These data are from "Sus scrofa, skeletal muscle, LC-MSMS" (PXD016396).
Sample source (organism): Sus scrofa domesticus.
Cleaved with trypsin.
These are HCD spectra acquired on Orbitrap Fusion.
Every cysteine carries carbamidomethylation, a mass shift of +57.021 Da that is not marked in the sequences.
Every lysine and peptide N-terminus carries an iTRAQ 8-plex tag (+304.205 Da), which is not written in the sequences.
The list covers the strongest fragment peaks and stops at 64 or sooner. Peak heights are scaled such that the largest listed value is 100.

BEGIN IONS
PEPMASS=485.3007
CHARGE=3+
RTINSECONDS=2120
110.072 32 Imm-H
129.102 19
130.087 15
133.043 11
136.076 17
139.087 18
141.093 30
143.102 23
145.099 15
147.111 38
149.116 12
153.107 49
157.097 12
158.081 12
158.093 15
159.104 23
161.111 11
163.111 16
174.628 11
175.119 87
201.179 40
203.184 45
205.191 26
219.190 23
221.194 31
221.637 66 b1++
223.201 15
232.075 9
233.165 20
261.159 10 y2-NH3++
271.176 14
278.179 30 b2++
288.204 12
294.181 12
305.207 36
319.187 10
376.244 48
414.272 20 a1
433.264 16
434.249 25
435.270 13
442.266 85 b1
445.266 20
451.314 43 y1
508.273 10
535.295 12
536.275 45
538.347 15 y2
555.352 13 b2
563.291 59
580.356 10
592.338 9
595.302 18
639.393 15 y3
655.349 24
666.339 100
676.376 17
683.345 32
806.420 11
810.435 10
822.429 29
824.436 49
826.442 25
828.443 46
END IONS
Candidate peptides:
1. HLFLTSK, 0.90
Formula: C54[13C]14H112N16[15N]2O16 | Precursor mass error: -7.7 ppm | Cleavages seen: 5 of 6 | Precursor neutral mass: 1452.880 Da | Residues the ladder does not order: F3-L4